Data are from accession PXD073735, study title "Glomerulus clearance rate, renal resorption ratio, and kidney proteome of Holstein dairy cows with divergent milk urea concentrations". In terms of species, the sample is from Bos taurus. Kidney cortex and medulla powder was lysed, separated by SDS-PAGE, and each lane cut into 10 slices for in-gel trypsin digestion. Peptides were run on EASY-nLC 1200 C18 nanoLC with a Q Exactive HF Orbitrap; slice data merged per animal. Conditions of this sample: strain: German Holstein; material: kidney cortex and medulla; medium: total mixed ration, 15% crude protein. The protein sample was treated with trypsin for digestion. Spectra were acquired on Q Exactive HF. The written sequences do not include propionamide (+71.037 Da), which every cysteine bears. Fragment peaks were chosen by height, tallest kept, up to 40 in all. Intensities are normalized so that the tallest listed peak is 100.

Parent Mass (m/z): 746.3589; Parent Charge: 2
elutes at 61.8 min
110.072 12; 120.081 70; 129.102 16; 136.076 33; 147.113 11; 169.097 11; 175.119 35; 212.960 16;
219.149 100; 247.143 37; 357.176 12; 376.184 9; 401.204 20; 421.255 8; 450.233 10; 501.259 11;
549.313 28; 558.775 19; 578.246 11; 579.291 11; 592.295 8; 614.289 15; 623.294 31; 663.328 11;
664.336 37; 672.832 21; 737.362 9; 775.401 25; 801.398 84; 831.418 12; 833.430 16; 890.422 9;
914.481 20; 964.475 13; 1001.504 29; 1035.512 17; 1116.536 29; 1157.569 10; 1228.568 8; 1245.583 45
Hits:
1. FVEDSIHDQFVR (fairly confident)
Chemical formula: C67H98N18O21 | Calculated monoisotopic mass: 1490.7154 Da | Precursor error: -8.1 ppm | Organism: Bos taurus | Neutral mass: 1490.703 Da | Peptide ends: one end was not made by the enzyme | Stretches of unproven order: F10-V11
Labelled peaks:
219.149  a2
801.398  y6
120.081  imm F
1245.583  y10
664.336  y5
247.143  b2
175.119  y1
623.294  y10 2+
1116.536  y9
1001.504  y8
549.313  y4
672.832  y11 2+
914.481  y7
401.204  y6 2+
558.775  y9 2+
614.289  y10-H2O 2+
110.072  imm H
501.259  y8 2+
578.246  b5
737.362  precursor-H2O 2+
376.184  b3
421.255  y3
1228.568  y10-NH3